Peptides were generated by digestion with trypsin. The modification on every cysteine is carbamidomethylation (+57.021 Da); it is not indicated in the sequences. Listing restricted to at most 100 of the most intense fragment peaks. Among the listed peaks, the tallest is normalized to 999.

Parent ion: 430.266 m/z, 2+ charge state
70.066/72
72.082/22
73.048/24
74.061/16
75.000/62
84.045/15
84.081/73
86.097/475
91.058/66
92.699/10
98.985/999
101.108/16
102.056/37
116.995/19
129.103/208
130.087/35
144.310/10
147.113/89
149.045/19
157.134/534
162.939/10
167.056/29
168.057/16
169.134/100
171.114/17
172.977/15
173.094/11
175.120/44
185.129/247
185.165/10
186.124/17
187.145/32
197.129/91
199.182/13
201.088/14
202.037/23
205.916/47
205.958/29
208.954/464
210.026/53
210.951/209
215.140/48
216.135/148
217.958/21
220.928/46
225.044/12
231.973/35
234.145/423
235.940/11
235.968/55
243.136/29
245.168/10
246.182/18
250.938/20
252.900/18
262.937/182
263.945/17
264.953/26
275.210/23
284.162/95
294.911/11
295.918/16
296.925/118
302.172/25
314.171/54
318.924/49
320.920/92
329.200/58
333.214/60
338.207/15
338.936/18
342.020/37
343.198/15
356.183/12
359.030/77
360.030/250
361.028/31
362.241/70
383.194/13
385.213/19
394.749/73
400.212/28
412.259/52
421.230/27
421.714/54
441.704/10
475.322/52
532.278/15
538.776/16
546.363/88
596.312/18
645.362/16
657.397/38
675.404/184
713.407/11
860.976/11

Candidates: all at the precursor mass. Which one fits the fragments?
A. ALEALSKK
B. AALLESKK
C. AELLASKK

The answer is A, ALEALSKK.

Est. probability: 0.99
Ions assigned: {"a2": 157.134, "immonium L/I": 86.097, "b2": 185.129, "y1-H2O": 129.103, "y6": 675.404, "y1": 147.113, "y5": 546.363, "y7 2+": 394.749, "immonium K-NH3": 84.081, "y3": 362.241, "y6-H2O 2+": 329.200, "b3": 314.171, "y4": 475.322, "y6-H2O": 657.397, "immonium E": 102.056, "y1-NH3": 130.087, "y2": 275.210, "b4": 385.213, "immonium K": 101.108, "y6 2+": 338.207, "immonium E-H2O": 84.045}